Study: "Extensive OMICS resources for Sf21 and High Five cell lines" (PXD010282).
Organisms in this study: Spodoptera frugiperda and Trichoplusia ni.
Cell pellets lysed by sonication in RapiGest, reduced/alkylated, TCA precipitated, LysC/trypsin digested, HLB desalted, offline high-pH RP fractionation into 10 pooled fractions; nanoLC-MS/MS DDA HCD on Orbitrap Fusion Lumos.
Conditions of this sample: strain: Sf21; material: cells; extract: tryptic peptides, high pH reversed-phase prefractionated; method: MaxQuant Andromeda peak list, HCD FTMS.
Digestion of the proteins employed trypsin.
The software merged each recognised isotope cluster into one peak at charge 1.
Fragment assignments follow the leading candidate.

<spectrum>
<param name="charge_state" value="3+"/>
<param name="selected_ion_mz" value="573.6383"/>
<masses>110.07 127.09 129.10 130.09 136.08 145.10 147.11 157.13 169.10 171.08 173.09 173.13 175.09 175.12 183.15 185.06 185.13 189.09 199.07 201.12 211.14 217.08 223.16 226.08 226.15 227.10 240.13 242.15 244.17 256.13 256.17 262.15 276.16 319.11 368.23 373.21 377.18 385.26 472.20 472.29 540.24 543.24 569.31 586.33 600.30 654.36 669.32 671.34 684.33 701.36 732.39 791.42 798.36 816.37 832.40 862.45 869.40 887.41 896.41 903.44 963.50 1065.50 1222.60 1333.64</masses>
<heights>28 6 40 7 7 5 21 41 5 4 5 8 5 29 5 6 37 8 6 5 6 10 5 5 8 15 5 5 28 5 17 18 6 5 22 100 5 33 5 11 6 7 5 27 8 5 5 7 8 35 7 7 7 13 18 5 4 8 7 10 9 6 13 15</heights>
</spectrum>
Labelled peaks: 147.11: y1, 244.17: y2, 654.36: y6, 791.42: y7, 862.45: y8, 963.50: y9, 1222.60: y11, 185.13: b2, 256.17: b3, 129.10: y1-H2O, 130.09: y1-NH3, 226.15: y2-H2O, 1333.64: y12-NH3, 157.13: a2, 110.07: imm. H
Possible identities: {"LAAIQC[Carbamidomethyl]VTAHTATHPK": "99%"}
Elemental formula: C74H123N23O22S; Monoisotopic mass: 1717.8934 Da; Precursor mass error: -0.2 ppm; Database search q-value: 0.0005; Order taken from the database: L1-A2, I4-Q5, C6-V7, T11-H14